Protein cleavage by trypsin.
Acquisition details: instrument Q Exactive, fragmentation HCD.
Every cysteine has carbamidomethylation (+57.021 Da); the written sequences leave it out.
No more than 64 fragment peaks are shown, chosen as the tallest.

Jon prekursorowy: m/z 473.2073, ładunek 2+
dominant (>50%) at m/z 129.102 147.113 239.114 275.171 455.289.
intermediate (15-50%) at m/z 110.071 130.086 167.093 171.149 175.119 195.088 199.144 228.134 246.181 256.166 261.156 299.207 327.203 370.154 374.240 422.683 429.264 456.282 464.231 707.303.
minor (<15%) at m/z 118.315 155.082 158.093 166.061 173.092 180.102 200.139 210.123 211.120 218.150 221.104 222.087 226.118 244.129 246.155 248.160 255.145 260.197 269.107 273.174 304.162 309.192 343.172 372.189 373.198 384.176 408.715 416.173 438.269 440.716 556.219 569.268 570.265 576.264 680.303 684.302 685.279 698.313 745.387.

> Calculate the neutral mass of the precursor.
944.400 Da, where the mass equals 2 times (m/z − 1.00728).

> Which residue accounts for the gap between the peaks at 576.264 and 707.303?
Delta = 131.039; match: methionine (M) (residue mass 131.040).

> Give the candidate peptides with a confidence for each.
THMADENK (firm, 99%)

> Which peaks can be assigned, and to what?
Imm-H 110.07, y(1)-H2O 129.10, y(1)-NH3 130.09, y(1) 147.11, a(2) 211.12, b(2)-H2O 221.10, b(2) 239.11, y(2)-NH3 244.13, y(2) 261.16, b(3) 370.15, y(3)-H2O 372.19, y(7)++ 422.68, b(5) 556.22, y(5) 576.26, y(6) 707.30

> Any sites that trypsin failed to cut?
No.

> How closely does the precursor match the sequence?
The m/z calculates to 473.2084, so the error is -2.3 ppm.

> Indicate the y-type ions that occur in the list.
y1, y2, y5, y6 and y7.